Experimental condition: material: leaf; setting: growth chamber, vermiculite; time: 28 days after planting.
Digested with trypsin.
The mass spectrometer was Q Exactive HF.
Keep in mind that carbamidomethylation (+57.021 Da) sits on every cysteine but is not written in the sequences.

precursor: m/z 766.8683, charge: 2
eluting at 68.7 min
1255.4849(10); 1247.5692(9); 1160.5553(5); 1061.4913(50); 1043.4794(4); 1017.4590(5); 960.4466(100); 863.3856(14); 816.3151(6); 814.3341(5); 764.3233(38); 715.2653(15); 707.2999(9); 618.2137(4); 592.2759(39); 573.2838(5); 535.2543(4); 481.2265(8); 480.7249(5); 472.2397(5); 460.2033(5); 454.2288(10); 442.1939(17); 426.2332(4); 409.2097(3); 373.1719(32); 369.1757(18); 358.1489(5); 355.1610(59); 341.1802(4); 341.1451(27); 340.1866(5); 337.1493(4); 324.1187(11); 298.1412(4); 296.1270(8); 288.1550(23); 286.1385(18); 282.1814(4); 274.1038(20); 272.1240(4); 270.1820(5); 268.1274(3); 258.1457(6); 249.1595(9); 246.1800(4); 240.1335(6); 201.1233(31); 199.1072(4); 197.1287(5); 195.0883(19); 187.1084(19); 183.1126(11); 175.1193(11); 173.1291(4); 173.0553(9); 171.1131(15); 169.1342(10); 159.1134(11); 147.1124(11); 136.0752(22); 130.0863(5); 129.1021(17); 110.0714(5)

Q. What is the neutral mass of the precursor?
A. Subtract 1.00728 from the m/z and multiply the result by 2: 1531.722 Da.

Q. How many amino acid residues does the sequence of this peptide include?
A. The peptide has 15 residues.

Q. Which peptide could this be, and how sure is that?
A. {"GDISVTPVGDGCEVK": "high, 99%"}

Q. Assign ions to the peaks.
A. y9 (960.4466) | b4-H2O (355.1610) | y10 (1061.4913) | y5 (592.2759) | y7 (764.3233) | b4 (373.1719) | internal IS (201.1233) | internal SVT (288.1550) | internal SV (187.1084) | b3 (286.1385) | internal PVGD (369.1757) | y1-H2O (129.1021) | internal TP-CO (171.1131) | y8 (863.3856) | internal IS-H2O (183.1126) | internal SV-CO (159.1134) | y1 (147.1124) | internal PV-CO (169.1342) | b5-H2O (454.2288) | b2 (173.0553) | y6 (707.2999) | a3 (258.1457) | b6 (573.2838) | y11 (1160.5553) | y9^2 (480.7249) | b5 (472.2397) | y1-NH3 (130.0863) | internal PV (197.1287) | y4 (535.2543) | y10-H2O (1043.4794) | y2 (246.1800) | internal VGD (272.1240) | internal IS-CO (173.1291) | internal TP (199.1072) | b3-H2O (268.1274)